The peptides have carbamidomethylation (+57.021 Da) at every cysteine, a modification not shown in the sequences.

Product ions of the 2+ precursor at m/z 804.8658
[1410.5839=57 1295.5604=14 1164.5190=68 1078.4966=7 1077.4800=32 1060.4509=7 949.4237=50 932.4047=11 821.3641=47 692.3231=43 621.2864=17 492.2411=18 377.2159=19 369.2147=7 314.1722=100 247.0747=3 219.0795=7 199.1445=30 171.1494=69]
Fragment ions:
- a(2), 171.1494
- b(2), 199.1445
- internal-MS, 219.0795
- internal-DM, 247.0747
- b(3), 314.1722
- y(3), 377.2159
- y(4), 492.2411
- y(5), 621.2864
- y(6), 692.3231
- y(7), 821.3641
- y(8)-NH3, 932.4047
- y(8), 949.4237
- y(9)-NH3, 1060.4509
- y(9), 1077.4800
- y(10), 1164.5190
- y(11), 1295.5604
- y(12), 1410.5839
Best candidate: VVDMSQQEAEDTTR
Conf.: probable
Precursor error: +4.6 ppm | Intensity explained: 98% | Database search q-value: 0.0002 | Observed mass: 1607.717 Da

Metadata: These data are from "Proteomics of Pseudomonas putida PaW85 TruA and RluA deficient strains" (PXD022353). Sampled organism(s): Pseudomonas putida KT2440. The sample: strain: PaW85 (KT2440 isogenic); material: whole cells; genotype: wild type; medium: M9 glucose + casamino acids; time: mid-log phase. The digestion used trypsin. Measured on LTQ Orbitrap XL.